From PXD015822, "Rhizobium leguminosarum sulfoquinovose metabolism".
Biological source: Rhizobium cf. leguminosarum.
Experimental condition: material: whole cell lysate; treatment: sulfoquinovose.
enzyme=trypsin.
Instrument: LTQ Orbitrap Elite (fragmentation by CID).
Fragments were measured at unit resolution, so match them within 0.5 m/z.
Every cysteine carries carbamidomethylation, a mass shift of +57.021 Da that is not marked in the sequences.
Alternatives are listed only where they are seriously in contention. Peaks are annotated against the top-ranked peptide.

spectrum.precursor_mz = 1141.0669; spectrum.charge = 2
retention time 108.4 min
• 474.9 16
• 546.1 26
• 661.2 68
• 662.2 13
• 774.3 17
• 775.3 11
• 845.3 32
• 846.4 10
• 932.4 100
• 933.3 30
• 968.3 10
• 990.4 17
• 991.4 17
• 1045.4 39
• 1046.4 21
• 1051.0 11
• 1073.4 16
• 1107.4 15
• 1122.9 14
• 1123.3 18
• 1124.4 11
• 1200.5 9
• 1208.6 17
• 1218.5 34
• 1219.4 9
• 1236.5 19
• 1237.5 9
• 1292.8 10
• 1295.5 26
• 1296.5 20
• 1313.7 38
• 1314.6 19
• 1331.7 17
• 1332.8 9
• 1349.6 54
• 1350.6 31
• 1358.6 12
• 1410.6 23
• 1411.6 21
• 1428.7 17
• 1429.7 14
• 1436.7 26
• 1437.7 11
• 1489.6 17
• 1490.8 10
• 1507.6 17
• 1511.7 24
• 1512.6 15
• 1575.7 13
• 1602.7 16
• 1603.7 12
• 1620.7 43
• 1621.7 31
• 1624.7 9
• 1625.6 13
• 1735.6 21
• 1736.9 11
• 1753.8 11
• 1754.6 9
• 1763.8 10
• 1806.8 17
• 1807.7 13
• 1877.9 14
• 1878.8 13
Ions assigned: 546.1 y5; 661.2 y6; 774.3 y7; 845.3 y8; 932.4 y9; 1045.4 y10; 1208.6 y11; 1295.5 y12; 1410.6 y13; 1511.7 y14; 1624.7 y15; 1753.8 y16; 1073.4 b10; 1236.5 b11; 1349.6 b12; 1436.7 b13; 1507.6 b14; 1620.7 b15; 1806.8 b17; 1877.9 b18; 968.3 b9-H2O; 1218.5 b11-H2O; 1489.6 b14-H2O; 1602.7 b15-H2O; 1735.6 b16 or y16-H2O; 662.2 y6 13C; 775.3 y7 13C; 846.4 y8 13C; 933.3 y9 13C; 1046.4 y10 13C; 1219.4 b11-H2O 13C; 1237.5 b11 13C; 1296.5 y12 13C; 1350.6 b12 13C; 1411.6 y13 13C; 1437.7 b13 13C; 1490.8 b14-H2O 13C; 1512.6 y14 13C; 1603.7 b15-H2O 13C; 1621.7 b15 13C; 1807.7 b17 13C; 1878.8 b18 13C
Possible sequences:
* EITAIELTDSYISAIDAANDR - confident, 99%
Modified residues: none; Chemical formula: C97H157N25O38; Theoretical neutral mass: 2280.1121 Da; Precursor mass error: +3.1 ppm; Cleavages seen: 14 of 20; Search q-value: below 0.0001; Neutral mass: 2280.119 Da